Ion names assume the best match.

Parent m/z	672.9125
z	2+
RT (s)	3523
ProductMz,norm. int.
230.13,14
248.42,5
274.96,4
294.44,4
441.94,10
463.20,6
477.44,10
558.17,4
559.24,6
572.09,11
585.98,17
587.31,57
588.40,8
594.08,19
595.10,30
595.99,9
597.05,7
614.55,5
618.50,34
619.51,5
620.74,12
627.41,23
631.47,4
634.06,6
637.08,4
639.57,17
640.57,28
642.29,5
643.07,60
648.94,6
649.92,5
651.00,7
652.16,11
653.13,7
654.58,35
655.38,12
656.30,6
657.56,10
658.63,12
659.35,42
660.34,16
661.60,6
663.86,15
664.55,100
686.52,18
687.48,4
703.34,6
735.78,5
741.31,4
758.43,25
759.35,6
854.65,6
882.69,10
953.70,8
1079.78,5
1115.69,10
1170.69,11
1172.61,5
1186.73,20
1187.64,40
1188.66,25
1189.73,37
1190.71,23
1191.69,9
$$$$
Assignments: {"463.20": "y4", "659.35": "y6", "758.43": "y7", "587.31": "b1", "686.52": "b2", "882.69": "b4", "441.94": "b4++", "953.70": "b5", "477.44": "b5++", "1170.69": "b7", "585.98": "b7++", "642.29": "y6-NH3", "741.31": "y7-NH3", "658.63": "a2", "854.65": "a4", "663.86": "precursor-H2O++", "588.40": "b1 M+1", "660.34": "y6 M+1", "687.48": "b2 M+1", "759.35": "y7 M+1"}
Rank 1: [TMT6plex]-K[TMT6plex]VPVAGC[Carbamidomethyl]R
Probability correct: 95%
Also possible: n/a
Molecular formula: C53[13C]8H107N15[15N]2O14S
Calculated mass: 1343.8113 Da
Mass error: -0.6 ppm
Share of listed intensity explained: 29%
Backbone bonds with an ion: 5 of 7
Measured neutral mass: 1343.810 Da
Residues the ladder does not order: P3-V4, G6-C7

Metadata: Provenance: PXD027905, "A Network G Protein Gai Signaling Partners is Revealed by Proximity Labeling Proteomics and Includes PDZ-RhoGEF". Origin (species): Homo sapiens. The proteins had been digested by trypsin. Mass spectrometer: Orbitrap Fusion. Fragmentation method: CID. Expect fragment mass errors of up to 0.5 m/z.